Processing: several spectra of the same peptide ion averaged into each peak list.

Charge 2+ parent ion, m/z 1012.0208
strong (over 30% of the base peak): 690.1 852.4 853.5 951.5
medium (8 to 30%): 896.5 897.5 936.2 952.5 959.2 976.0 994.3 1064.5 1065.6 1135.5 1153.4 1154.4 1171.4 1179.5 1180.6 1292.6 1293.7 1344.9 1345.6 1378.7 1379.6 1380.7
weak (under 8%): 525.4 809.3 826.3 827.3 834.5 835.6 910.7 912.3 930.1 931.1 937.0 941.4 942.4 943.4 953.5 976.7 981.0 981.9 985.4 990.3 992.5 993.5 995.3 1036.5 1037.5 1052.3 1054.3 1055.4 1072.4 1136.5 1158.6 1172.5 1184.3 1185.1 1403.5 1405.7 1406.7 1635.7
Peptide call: TTGNEDILDIVPTEIHQK 90%
Order not fixed by the main ion series: T1-D6, P12-K18
Explained peaks: y7 = 852.4 | y8 = 951.5 | y9 = 1064.5 | y10 = 1179.5 | y11 = 1292.6 | y12 = 1405.7 | b9 = 959.2 | b10 = 1072.4 | b11 = 1171.4 | b8-H2O = 826.3 | b8-NH3 = 827.3 | b9-H2O = 941.4 | b10-H2O = 1054.3 | b10-NH3 = 1055.4 | b11-H2O = 1153.4 | y7 M+1 = 853.5 | y8 M+1 = 952.5 | y9 M+1 = 1065.6 | b11 M+1 = 1172.5 | y10 M+1 = 1180.6 | y11 M+1 = 1293.7 | y12 M+1 = 1406.7

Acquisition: The sample was prepared from Rattus norvegicus. Fragmentation type: CID. Fragments were measured at unit resolution, so match them within 0.5 m/z.